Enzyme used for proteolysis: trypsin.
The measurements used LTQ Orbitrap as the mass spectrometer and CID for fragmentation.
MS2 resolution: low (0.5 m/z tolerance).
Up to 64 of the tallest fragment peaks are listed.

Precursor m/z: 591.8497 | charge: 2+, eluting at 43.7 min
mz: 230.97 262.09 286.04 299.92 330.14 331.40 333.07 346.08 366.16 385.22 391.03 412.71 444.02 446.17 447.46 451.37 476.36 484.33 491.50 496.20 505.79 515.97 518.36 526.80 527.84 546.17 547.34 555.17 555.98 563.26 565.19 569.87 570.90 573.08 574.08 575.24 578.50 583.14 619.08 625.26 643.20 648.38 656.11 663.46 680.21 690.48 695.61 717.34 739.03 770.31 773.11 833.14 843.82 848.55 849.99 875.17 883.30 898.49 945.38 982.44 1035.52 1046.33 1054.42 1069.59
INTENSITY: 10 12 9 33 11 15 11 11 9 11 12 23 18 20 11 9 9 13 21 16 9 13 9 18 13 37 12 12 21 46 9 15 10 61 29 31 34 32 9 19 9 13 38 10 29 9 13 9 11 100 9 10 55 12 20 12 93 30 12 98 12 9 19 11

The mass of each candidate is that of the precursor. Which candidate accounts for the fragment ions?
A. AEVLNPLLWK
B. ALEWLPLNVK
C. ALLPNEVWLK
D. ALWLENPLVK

Select A (AEVLNPLLWK). Matched ions (b and y): 10 for A, 3 for B, 2 for C and 4 for D.

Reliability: near certain
Labelled peaks: 299.92 -> b3+; 333.07 -> y2+; 446.17 -> y3+; 656.11 -> y5+; 770.31 -> y6+; 883.30 -> y7+; 982.44 -> y8+